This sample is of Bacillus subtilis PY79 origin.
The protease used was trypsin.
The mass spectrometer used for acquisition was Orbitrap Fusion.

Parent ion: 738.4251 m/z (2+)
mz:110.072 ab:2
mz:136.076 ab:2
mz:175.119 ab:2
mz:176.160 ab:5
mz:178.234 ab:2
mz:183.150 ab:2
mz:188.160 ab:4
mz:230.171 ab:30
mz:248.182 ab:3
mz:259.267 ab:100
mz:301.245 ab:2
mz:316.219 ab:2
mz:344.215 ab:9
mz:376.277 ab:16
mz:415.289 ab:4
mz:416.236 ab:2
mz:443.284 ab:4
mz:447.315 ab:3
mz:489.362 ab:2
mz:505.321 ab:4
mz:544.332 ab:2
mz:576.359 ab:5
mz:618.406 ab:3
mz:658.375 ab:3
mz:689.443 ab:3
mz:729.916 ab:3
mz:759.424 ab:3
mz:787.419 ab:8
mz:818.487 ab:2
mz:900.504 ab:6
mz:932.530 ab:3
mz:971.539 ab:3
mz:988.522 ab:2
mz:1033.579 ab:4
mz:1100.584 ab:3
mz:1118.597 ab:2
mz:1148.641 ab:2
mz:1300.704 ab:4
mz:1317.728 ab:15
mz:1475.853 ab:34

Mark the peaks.
376.277	y1
505.321	y2
576.359	y3
689.443	y4
818.487	y5
932.530	y6
1033.579	y7
344.215	b1
443.284	b2
544.332	b3
658.375	b4
787.419	b5
900.504	b6
971.539	b7
1100.584	b8
316.219	a1
415.289	a2
759.424	a5
729.916	precursor-NH3^2+
1475.853	precursor
230.171	cleaved tag

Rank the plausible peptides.
(tmt)-NVTNELAEK(tmt)
Conf.: 0.99

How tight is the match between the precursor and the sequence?
That is an error of -2.7 ppm, since the calculated m/z is 738.4271.

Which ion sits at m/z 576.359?
m/z 576.359 is assigned as y3, that is, the last 3 residues (AEK), charge 1+.

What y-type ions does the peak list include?
y1, y2, y3, y4, y5, y6 and y7.